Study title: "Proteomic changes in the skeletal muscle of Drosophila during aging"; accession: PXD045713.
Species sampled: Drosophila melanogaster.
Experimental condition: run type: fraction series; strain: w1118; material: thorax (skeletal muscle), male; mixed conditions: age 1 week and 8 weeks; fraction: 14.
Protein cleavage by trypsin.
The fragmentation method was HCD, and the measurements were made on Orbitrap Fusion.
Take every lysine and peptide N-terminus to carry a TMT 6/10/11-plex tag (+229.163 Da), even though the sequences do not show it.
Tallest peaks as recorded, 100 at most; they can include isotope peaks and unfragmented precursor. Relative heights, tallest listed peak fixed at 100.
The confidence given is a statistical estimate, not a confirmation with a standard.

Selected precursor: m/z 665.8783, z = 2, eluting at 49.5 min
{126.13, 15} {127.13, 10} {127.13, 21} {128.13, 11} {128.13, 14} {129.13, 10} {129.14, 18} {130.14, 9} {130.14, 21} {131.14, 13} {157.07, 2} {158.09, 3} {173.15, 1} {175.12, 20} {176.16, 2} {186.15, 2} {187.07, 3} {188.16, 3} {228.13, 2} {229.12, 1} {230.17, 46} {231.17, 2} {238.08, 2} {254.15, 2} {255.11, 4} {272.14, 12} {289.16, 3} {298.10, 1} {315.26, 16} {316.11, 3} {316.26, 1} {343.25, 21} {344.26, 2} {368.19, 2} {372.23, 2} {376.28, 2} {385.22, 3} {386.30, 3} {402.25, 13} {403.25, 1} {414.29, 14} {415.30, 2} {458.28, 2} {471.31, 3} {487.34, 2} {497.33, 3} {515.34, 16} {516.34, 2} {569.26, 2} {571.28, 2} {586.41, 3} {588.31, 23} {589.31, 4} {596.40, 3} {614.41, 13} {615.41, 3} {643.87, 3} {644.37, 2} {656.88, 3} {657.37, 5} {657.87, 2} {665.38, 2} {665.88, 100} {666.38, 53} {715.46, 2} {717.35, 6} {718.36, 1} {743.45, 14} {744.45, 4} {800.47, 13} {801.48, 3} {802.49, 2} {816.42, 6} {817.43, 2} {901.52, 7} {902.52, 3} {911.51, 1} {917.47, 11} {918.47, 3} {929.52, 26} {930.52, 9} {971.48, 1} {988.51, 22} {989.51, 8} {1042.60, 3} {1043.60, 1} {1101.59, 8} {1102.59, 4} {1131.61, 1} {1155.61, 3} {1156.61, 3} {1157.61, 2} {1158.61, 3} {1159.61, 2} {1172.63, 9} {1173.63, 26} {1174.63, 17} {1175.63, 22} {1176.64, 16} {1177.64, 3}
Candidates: {"LATVEGEINR": "99%"}
Chemical formula: C54[13C]4H100N15[15N]O19; Precursor error: -2.6 ppm; Intensity explained: 82%; Backbone bonds with an ion: 9 of 9; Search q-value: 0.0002; Protein's organism: Drosophila melanogaster; Neutral mass: 1329.742 Da; Residues the ladder does not order: none
Labelled peaks: 665.88 is p++ | 666.38 is p++ iso1 | 230.17 is cleaved tag | 929.52 is b7 | 588.31 is y5 | 988.51 is y9 | 130.14 is tag reporter | 343.25 is b1 | 127.13 is tag reporter | 175.12 is y1 | 129.14 is tag reporter | 515.34 is b3 | 315.26 is a1 | 126.13 is tag reporter | 743.45 is b5 | 414.29 is b2 | 128.13 is tag reporter | 402.25 is y3 | 800.47 is b6 | 614.41 is b4 | 131.14 is tag reporter | 272.14 is y2-NH3 | 128.13 is tag reporter | 917.47 is y8 | 129.13 is tag reporter | 127.13 is tag reporter | 130.14 is tag reporter | 930.52 is b7 iso1 | 989.51 is y9 iso1 | 901.52 is a7 | 816.42 is y7 | 717.35 is y6 | 657.37 is p-NH3++ | 589.31 is y5 iso1 | 744.45 is b5 iso1 | 656.88 is p-H2O++ | 918.47 is y8 iso1 | 158.09 is y1-NH3 | 385.22 is y3-NH3 | 289.16 is y2 | 801.48 is b6 iso1 | 1042.60 is b8 | 596.40 is b4-H2O | 586.41 is a4 | 386.30 is a2 | 497.33 is b3-H2O | 187.07 is internal EG | 316.11 is internal EGE | 615.41 is b4 iso1 | 902.52 is a7 iso1 | 231.17 is cleaved tag iso1 | 516.34 is b3 iso1 | 715.46 is a5 | 571.28 is y5-NH3 | 487.34 is a3 | 657.87 is p-NH3++ iso1 | 228.13 is internal IN | 344.26 is b1 iso1 | 817.43 is y7 iso1 | 415.30 is b2 iso1 | 718.36 is y6 iso1 | 298.10 is internal EGE-H2O | 971.48 is y9-NH3 | 229.12 is internal VE | 403.25 is y3 iso1 | 911.51 is b7-H2O | 1043.60 is b8 iso1 | 316.26 is a1 iso1